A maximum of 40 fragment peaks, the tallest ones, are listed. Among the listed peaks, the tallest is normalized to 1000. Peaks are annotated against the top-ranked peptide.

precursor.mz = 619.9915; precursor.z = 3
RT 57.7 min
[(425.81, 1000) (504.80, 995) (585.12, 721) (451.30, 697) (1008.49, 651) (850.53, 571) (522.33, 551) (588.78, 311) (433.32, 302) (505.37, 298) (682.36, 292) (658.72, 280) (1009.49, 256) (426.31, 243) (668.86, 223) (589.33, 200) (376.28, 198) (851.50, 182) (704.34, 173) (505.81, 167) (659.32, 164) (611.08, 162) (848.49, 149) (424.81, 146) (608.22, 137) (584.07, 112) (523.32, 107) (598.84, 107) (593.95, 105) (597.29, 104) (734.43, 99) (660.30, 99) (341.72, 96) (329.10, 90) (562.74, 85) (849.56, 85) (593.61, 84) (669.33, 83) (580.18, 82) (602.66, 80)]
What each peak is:
451.30 → y1 +K(+304.21)
522.33 → y2 +A
682.36 → y3 +C(+57.02)
341.72 → y3²⁺
850.53 → y5 +PA
425.81 → y5²⁺
562.74 → y7²⁺ +NC(+57.02)
376.28 → b1 +(+304.21)-A
734.43 → b4 +PFN
848.49 → b5 +N
424.81 → b5²⁺
1008.49 → b6 +C(+57.02)
504.80 → b6²⁺
588.78 → b8²⁺ +PA
668.86 → b9²⁺ +C(+57.02)
704.34 → b10²⁺ +A
433.32 → y1-H2O
523.32 → y2 13C
849.56 → b5 13C
851.50 → y5 13C
1009.49 → b6 13C
Sequence: (+304.21)-APFNNC(+57.02)PAC(+57.02)AK(+304.21) (99%)
Chemical formula: C68[13C]14H130N18[15N]4O22S2; Monoisotopic mass: 1856.9523 Da; Bonds covered: 7 of 10; Organism: Streptomyces formicae; Order not fixed by the main ion series: P2-N4, P7-A8

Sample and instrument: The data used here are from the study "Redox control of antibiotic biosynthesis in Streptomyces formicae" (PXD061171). Species: Streptomyces formicae. Experimental condition: material: whole-cell biomass; medium: SFM agar; time: 5 days growth. Proteins were cut into peptides with trypsin. Data were collected with CID fragmentation on Orbitrap Eclipse. Fragment tolerance: 0.5 m/z.